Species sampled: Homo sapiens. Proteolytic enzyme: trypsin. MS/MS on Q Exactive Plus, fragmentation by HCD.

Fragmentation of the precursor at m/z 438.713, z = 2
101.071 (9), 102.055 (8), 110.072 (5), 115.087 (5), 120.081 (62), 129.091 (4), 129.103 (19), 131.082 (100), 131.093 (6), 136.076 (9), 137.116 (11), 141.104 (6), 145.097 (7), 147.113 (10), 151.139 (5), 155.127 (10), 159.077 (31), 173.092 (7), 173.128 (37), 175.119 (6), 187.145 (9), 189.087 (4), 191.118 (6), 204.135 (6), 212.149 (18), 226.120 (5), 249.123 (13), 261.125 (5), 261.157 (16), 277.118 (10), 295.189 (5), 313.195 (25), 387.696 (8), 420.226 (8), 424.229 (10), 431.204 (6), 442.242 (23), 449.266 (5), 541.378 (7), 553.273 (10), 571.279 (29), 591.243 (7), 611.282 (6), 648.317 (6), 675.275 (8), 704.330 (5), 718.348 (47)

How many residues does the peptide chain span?
Length: 8 residues.

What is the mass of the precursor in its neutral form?
Taking the proton mass 1.00728 off the m/z and then multiplying by 2 gives 875.411 Da.

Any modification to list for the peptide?
Yes, the peptide carries a heavy SILAC label on K8.

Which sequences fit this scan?
SAFEETGK[Label:13C(6)15N(2)] - almost certain

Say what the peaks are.
155.127 y1, 212.149 y2, 313.195 y3, 442.242 y4, 571.279 y5, 718.348 y6, 159.077 b2, 137.116 y1-H2O, 295.189 y3-H2O, 424.229 y4-H2O, 553.273 y5-H2O, 131.082 a2, 249.123 int. FE-CO, 277.118 int. FE, 102.055 immonium E, 120.081 immonium F

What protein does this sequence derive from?
Protein canopy homolog 3 (CNPY3, Q9BT09), residues 61 to 68.